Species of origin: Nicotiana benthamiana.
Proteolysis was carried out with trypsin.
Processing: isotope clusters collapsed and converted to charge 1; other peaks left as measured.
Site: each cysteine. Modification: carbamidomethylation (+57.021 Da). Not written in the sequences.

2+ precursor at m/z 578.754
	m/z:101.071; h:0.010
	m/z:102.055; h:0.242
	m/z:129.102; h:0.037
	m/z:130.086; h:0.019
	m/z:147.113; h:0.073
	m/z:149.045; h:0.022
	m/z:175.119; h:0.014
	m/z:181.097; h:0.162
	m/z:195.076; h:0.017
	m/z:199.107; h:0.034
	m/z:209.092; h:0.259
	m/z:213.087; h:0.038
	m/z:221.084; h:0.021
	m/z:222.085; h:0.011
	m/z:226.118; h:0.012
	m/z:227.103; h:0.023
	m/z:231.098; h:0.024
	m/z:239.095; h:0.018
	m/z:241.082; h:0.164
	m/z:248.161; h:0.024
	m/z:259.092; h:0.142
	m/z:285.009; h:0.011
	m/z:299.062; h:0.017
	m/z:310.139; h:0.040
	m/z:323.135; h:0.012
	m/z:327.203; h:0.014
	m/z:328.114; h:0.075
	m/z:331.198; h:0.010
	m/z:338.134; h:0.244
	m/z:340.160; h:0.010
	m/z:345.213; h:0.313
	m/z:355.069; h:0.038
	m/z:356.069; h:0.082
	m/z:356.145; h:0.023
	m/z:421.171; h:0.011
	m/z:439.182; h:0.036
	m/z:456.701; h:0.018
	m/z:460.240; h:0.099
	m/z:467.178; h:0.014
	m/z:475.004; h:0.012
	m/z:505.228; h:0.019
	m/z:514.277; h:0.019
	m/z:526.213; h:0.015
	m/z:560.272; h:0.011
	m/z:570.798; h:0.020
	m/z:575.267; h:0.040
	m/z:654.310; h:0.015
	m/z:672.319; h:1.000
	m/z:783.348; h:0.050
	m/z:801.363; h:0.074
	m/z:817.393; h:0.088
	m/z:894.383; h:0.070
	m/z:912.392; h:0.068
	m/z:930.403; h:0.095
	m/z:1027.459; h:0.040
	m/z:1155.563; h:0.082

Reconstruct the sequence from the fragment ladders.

In neutral form, the 2+ precursor at m/z 578.754 has a mass of 1155.493 Da.

y-ion series, C-terminus onward, starting at 19.018 (water plus a proton):
y1 147.113: +128.095 = K
y2 248.161: +101.048 = T
y3 345.213: +97.052 = P
y4 460.240: +115.027 = D
y5 575.267: +115.027 = D
y6 672.319: +97.052 = P
y7 801.363: +129.044 = E
y8 930.403: +129.040 = E
y9 1027.459: +97.056 = P
From the final y ion to the whole peptide (MH+): 129.04 = E

b series, N-terminal end first, starting from the mass of a proton (1.007):
b2 227.103: +226.096 = a gap that could be E + P
b3 356.145: +129.042 = E

Matched peptide: EPEEPDDPTK. Calculated mass: 1155.493 Da.

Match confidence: 99%
Peak labels:
102.06  a1
129.10  y1-H2O
130.09  y1-NH3
147.11  y1
199.11  a2
209.09  b2-H2O
213.09  int(PD)
227.10  b2
231.10  int(EE-CO)
241.08  int(EE-H2O)
248.16  y2
259.09  int(EE)
327.20  y3-H2O
328.11  int(PDD)
338.13  b3-H2O
345.21  y3
356.15  b3
456.70  y8-H2O^2+
460.24  y4
467.18  b4-H2O
505.23  y9-H2O^2+
526.21  int(PDDPT)
575.27  y5
654.31  y6-H2O
672.32  y6
783.35  y7-H2O
801.36  y7
912.39  y8-H2O
930.40  y8
1027.46  y9